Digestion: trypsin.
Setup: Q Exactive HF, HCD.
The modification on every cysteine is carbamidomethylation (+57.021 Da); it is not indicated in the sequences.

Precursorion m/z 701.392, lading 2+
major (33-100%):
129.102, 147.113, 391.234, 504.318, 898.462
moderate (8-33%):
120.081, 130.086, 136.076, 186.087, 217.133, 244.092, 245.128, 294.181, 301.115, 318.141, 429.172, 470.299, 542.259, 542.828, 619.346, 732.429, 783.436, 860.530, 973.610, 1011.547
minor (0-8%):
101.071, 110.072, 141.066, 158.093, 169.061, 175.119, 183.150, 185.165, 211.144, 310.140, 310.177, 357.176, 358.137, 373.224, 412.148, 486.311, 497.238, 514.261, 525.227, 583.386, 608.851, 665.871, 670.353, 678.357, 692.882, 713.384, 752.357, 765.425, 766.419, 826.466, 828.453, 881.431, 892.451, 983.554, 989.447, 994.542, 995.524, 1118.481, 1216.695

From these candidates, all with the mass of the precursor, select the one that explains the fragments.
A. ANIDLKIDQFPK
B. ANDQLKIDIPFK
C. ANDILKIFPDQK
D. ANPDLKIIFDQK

B - ANDQLKIDIPFK.

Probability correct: 99%
Peak labels: 101.071 imm(Q) | 120.081 imm(F) | 129.102 y1-18 | 130.086 y1-17 | 147.113 y1 | 158.093 a2 | 169.061 b2-17 | 183.150 internal IP-28 | 186.087 b2 | 211.144 internal IP | 217.133 internal PF-28 | 244.092 internal DQ | 245.128 internal PF | 294.181 y2 | 301.115 b3 | 357.176 internal DQL | 358.137 internal NDQ | 373.224 y3-18 | 391.234 y3 | 412.148 b4-17 | 429.172 b4 | 470.299 internal LKID | 486.311 y4-18 | 504.318 y4 | 514.261 a5 | 525.227 b5-17 | 542.259 b5 | 542.828 y9-17(2+) | 608.851 y10(2+) | 619.346 y5 | 665.871 y11(2+) | 670.353 b6 | 692.882 parent-17(2+) | 732.429 y6 | 765.425 b7-18 | 783.436 b7 | 860.530 y7 | 881.431 b8-17 | 898.462 b8 | 973.610 y8 | 983.554 a9 | 1011.547 b9 | 1216.695 y10